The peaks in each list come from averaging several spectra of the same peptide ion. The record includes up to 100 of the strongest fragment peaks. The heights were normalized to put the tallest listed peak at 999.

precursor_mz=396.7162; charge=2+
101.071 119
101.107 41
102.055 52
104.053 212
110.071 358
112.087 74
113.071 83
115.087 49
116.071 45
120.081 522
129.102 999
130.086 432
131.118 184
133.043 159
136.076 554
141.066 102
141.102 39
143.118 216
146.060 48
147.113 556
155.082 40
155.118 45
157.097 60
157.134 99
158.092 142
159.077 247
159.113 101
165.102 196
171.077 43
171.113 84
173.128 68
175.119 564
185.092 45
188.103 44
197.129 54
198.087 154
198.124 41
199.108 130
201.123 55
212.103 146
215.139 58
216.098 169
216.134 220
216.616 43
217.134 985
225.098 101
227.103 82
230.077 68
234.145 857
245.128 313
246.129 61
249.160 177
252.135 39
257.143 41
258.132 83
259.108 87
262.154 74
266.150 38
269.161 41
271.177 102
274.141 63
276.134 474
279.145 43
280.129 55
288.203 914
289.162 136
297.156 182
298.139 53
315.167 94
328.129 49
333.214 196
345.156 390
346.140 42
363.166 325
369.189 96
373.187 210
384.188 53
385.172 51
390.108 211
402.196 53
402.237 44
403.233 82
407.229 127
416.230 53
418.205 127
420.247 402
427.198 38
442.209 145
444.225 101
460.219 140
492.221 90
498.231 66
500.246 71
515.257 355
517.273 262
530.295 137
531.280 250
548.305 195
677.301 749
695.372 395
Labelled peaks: 147.113 -> y1 | 234.145 -> y2 | 333.214 -> y3 | 420.247 -> y4 | 548.305 -> y5 | 695.372 -> y6 | 245.128 -> b2 | 373.187 -> b3 | 460.219 -> b4 | 129.102 -> y1-H2O | 130.086 -> y1-NH3 | 216.134 -> y2-H2O | 402.237 -> y4-H2O | 530.295 -> y5-H2O | 531.280 -> y5-NH3 | 442.209 -> b4-H2O | 217.134 -> a2 | 274.141 -> internal SVS | 297.156 -> internal QSV-H2O | 315.167 -> internal QSV | 345.156 -> internal FQS-H2O | 363.166 -> internal FQS | 402.196 -> internal QSVS | 101.071 -> imm. Q | 101.107 -> imm. K | 120.081 -> imm. F | 246.129 -> b2 M+1
Leading candidate: PFQSVSK
Conf.: near certain, 99%
Modifications: none
Calculated monoisotopic mass: 791.4178 Da
Matched intensity: 45%
Taxon: Escherichia coli

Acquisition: Biological source: Escherichia coli. Fragmentation | HCD.